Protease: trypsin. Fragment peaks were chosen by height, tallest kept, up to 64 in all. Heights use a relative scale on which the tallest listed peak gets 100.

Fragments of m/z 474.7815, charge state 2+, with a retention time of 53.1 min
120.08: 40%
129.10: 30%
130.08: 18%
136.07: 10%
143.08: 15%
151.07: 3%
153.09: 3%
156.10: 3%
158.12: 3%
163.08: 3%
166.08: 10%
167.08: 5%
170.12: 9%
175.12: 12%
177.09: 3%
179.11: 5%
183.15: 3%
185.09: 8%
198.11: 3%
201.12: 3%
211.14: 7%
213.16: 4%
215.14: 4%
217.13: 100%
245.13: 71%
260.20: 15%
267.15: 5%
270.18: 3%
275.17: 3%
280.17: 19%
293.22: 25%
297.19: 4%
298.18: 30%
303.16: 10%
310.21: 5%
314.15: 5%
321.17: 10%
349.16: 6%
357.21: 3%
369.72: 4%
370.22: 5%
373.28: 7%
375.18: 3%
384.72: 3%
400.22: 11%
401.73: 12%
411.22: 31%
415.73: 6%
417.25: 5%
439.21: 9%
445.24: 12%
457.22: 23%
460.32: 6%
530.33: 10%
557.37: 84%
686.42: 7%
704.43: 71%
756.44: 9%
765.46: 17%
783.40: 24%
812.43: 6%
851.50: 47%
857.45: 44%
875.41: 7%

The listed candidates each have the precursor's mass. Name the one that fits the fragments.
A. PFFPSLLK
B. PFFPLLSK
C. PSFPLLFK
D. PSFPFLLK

The answer is PFFPSLLK, option A. Count the b and y ions that match: 7 for A, 5 for B, 2 for C and 4 for D.

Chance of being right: 99%
Annotation:
| m/z | ion |
|---|---|
| 120.08 | imm. F |
| 129.10 | y1-H2O |
| 130.08 | y1-NH3 |
| 167.08 | internal PS-H2O |
| 185.09 | internal PS |
| 201.12 | internal SL |
| 217.13 | a2 |
| 245.13 | b2 |
| 260.20 | y2 |
| 270.18 | y5-H2O(2+) |
| 280.17 | internal PSL-H2O |
| 298.18 | internal PSL |
| 373.28 | y3 |
| 417.25 | y7-H2O(2+) |
| 445.24 | internal FPSL |
| 460.32 | y4 |
| 557.37 | y5 |
| 686.42 | y6-H2O |
| 704.43 | y6 |
| 851.50 | y7 |